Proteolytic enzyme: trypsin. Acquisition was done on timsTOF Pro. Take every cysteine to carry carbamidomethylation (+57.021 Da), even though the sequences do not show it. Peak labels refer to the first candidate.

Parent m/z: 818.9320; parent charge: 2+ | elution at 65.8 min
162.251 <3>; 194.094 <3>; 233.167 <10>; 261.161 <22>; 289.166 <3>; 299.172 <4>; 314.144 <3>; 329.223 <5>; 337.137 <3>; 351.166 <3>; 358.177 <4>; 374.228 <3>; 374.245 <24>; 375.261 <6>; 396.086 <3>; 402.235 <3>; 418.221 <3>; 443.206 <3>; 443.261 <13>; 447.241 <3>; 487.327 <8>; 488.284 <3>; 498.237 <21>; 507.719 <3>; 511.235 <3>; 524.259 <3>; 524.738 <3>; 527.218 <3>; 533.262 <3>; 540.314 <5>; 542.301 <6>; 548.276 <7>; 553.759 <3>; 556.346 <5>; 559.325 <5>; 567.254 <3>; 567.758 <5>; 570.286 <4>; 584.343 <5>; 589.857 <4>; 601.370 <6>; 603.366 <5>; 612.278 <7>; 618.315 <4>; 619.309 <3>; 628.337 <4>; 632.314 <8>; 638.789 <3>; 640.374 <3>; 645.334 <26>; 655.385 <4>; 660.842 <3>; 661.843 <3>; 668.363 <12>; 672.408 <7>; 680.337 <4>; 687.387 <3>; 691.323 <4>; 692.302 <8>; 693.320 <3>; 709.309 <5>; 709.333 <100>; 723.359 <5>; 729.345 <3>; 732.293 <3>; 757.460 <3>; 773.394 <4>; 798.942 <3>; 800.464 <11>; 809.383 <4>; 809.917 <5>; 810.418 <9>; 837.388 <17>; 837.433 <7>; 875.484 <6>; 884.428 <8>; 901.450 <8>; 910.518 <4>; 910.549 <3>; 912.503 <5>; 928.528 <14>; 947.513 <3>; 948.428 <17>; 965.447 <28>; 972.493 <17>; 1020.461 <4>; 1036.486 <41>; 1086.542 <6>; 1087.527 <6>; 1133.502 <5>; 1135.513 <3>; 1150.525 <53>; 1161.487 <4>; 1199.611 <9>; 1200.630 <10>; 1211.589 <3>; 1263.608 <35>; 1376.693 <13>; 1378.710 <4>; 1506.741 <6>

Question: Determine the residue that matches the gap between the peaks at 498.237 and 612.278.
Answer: That is a gap of 114.041, so it matches asparagine (N) (residue mass 114.043).

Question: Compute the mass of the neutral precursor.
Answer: It is 1635.849 Da, since (m/z − 1.00728) × 2 gives that value.

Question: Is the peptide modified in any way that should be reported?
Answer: Yes, the peptide bears oxidation on M12.

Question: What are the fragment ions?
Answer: 498.237 y(4) | 612.278 y(5) +N | 709.333 y(6) +P | 837.388 y(7) +Q | 965.447 y(8) +Q | 1036.486 y(9) +A | 1150.525 y(10) +N | 1263.608 y(11) +L | 632.314 y(11)^2 | 1376.693 y(12) +I | 261.161 b(2) +FL | 374.245 b(3) +I | 487.327 b(4) +L | 601.370 b(5) +N | 672.408 b(6) +A | 800.464 b(7) +Q | 928.528 b(8) +Q | 645.334 y(6)-CH4SO | 692.302 y(6)-NH3 | 773.394 y(7)-CH4SO | 901.450 y(8)-CH4SO | 948.428 y(8)-NH3 | 972.493 y(9)-CH4SO | 1133.502 y(10)-NH3 | 567.254 y(10)-NH3^2 | 1199.611 y(11)-CH4SO | 680.337 y(12)-NH3^2 | 584.343 b(5)-NH3 | 655.385 b(6)-NH3 | 910.518 b(8)-H2O | 233.167 a(2) | 809.917 p-H2O^2 | 810.418 p-NH3^2 | 299.172 int(LNA) | 314.144 int(NAQ)

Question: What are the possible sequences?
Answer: FLILNAQQPNGM[Oxidation]FK
Match probability: 0.99
Close rivals: -

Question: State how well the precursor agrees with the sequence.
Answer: Error +3.1 ppm vs. calculated m/z 818.9294.